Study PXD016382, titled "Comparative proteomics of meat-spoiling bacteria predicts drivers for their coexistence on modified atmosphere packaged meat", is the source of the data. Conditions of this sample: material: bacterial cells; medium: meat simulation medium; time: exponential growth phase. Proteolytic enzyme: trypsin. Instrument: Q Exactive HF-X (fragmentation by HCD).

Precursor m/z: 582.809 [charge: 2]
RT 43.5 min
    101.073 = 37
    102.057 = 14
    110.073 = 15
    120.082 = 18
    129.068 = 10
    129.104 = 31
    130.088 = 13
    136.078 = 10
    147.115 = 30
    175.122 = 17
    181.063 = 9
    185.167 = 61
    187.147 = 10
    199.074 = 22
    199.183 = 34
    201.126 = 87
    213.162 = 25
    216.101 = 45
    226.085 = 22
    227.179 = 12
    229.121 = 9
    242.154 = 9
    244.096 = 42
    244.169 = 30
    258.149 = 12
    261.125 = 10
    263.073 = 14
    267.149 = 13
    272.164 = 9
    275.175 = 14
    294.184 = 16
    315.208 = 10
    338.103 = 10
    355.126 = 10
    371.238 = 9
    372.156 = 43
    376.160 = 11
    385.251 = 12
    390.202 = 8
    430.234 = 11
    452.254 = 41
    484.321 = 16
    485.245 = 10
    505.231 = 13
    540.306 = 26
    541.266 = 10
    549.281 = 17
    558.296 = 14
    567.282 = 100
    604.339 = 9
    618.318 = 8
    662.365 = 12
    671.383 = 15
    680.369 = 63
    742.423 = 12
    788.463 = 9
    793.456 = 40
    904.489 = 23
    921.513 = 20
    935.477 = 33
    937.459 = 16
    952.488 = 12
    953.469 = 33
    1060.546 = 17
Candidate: NEQLLN[Deamidated]GTFK
Match probability: 0.99
Could also be: n/a
Elemental formula: C51H81N13O18
Calculated mass: 1163.5823 Da
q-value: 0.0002
Protein match: ArgE/DapE family deacylase (KII88_01210, A0AB35FXL8)
Protein's organism: Leuconostoc gelidum
Ion assignments:
101.073	imm Q
102.057	imm E
120.082	imm F
129.104	y1-18
130.088	y1-17
147.115	y1
216.101	a2
226.085	b2-18
244.096	b2
294.184	y2
355.126	b3-17
372.156	b3
452.254	y4
485.245	b4
567.282	y5
662.365	y6-18
680.369	y6
793.456	y7
904.489	y8-17
921.513	y8